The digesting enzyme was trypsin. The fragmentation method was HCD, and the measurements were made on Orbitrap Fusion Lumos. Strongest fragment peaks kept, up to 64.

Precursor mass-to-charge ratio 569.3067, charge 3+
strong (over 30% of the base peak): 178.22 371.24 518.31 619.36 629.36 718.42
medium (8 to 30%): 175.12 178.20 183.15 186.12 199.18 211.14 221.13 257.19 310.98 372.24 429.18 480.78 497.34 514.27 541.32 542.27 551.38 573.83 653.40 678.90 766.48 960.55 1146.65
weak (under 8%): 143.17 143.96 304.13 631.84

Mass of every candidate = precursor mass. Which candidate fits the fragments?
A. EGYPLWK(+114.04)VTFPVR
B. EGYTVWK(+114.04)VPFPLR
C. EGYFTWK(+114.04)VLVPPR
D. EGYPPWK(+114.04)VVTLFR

Which one? A, EGYPLWK(+114.04)VTFPVR. b and y ions matched to peaks: 10 for A, 2 for B, 2 for C and 2 for D.

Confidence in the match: confident
Peaks accounted for: 175.12 [y1+]; 183.15 [int PL-CO]; 186.12 [y3++]; 211.14 [int PL]; 371.24 [y3+]; 429.18 [b4-H2O+]; 480.78 [y7++]; 518.31 [y4+]; 542.27 [b5-H2O+]; 573.83 [y8++]; 619.36 [y5+]; 678.90 [y10++]; 718.42 [y6+]; 1146.65 [y8+]